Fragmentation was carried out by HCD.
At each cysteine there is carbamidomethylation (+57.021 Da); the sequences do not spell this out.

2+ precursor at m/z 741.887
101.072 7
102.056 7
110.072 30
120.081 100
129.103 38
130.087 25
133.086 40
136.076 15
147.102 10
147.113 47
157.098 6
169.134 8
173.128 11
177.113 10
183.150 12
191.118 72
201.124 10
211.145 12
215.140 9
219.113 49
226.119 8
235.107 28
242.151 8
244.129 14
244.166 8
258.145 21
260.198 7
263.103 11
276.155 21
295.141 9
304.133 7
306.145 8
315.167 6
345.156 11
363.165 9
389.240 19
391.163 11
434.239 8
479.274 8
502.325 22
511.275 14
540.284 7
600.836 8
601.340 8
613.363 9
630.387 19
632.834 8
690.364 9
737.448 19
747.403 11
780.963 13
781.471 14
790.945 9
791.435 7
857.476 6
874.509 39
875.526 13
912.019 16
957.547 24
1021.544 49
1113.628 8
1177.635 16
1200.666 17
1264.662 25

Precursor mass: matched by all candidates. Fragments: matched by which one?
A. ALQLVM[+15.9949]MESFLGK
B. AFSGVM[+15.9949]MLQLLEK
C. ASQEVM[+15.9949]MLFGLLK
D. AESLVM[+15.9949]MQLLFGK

Final answer: B, AFSGVM[+15.9949]MLQLLEK. A count of matched b and y ions gives 1 for A, 14 for B, 2 for C and 1 for D.

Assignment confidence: 98%
Ion assignments: 101.072 (immonium Q), 102.056 (immonium E), 120.081 (immonium F), 129.103 (y1-H2O), 130.087 (y1-NH3), 147.113 (y1), 157.098 (internal GV), 191.118 (a2), 219.113 (b2), 226.119 (internal SGV-H2O), 235.107 (internal FS), 242.151 (internal LQ), 244.129 (internal SGV), 258.145 (y2-H2O), 276.155 (y2), 304.133 (internal GVM[+15.9949]), 306.145 (b3), 345.156 (b4-H2O), 363.165 (b4), 389.240 (y3), 391.163 (internal SGVM[+15.9949]), 479.274 (y8-CH4SO++), 502.325 (y4), 511.275 (y8++), 600.836 (y11-CH4SO++), 601.340 (y11-CH4SO++ isotope), 613.363 (y5-NH3), 630.387 (y5), 632.834 (y11++), 857.476 (y7-NH3), 874.509 (y7), 957.547 (y8-CH4SO), 1021.544 (y8), 1113.628 (y10-CH4SO), 1177.635 (y10), 1200.666 (y11-CH4SO), 1264.662 (y11)